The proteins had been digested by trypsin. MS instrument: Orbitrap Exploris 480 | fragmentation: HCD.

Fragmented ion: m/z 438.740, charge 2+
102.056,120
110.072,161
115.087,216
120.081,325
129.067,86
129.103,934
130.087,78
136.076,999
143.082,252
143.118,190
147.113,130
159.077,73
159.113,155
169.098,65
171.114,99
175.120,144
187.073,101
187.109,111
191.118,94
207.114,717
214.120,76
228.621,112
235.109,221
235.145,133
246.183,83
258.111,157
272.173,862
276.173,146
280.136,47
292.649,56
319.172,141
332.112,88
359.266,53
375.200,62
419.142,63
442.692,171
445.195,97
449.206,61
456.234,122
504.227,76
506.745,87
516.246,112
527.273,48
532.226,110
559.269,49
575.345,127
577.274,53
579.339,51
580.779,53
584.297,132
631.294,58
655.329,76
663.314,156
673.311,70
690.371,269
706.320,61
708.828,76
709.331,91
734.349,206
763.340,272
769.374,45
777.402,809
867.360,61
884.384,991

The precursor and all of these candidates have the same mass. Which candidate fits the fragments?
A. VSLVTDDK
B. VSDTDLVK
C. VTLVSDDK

(B)
b and y ions matched in the spectrum: 5 for A, 8 for B and 2 for C.

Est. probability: 0.99
Fragment matches: 129.103 = y1-H2O, 130.087 = y1-NH3, 147.113 = y1, 159.113 = a2, 169.098 = b2-H2O, 187.109 = b2, 246.183 = y2, 359.266 = y3, 575.345 = y5, 631.294 = b6, 690.371 = y6, 777.402 = y7